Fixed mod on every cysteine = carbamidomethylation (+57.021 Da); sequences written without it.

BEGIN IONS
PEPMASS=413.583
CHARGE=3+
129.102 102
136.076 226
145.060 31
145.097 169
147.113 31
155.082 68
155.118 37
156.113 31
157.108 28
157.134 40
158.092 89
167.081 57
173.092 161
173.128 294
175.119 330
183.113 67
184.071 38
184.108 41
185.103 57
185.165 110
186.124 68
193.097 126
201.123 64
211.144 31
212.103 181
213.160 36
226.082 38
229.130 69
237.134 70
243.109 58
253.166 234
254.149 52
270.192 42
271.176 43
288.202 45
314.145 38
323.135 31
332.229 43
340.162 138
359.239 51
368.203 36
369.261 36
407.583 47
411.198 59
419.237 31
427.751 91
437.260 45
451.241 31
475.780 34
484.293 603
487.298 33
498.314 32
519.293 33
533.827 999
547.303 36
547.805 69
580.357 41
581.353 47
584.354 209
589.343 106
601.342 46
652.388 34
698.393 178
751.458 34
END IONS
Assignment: ATVIRPNQAIR
Probability: 0.99
Runners-up: none close
Molecular formula: C53H95N19O15 | Calculated monoisotopic mass: 1237.7255 Da | Explained intensity: 71% | Bond coverage: 10 of 10 | Precursor neutral mass: 1237.727 Da | Residues the ladder does not order: none
Marked peaks: a2 (145.097); b2-H2O (155.082); y1-H2O (157.108); y1-NH3 (158.092); b2 (173.092); int. TV-CO (173.128); y1 (175.119); int. TV-H2O (183.113); int. PN-CO (184.108); int. VI-CO (185.165); int. TV (201.123); int. PN (212.103); int. VI (213.160); int. NQ (243.109); b3-H2O (254.149); y2-H2O (270.192); b5++ (271.176); y2 (288.202); int. NQA (314.145); int. PNQ (340.162); y3 (359.239); int. RPN (368.203); int. VIR (369.261); p-H2O+++ (407.583); int. PNQA (411.198); y7-NH3++ (419.237); y7++ (427.751); y8-NH3++ (475.780); y8++ (484.293); y4 (487.298); y9++ (533.827); y10++ (584.354); y5 (601.342); y6 (698.393)

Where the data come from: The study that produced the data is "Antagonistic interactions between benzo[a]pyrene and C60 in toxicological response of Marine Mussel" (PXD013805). The biological material was derived from Mytilus galloprovincialis. The digest was prepared with trypsin. Source instrument: LTQ Orbitrap Velos.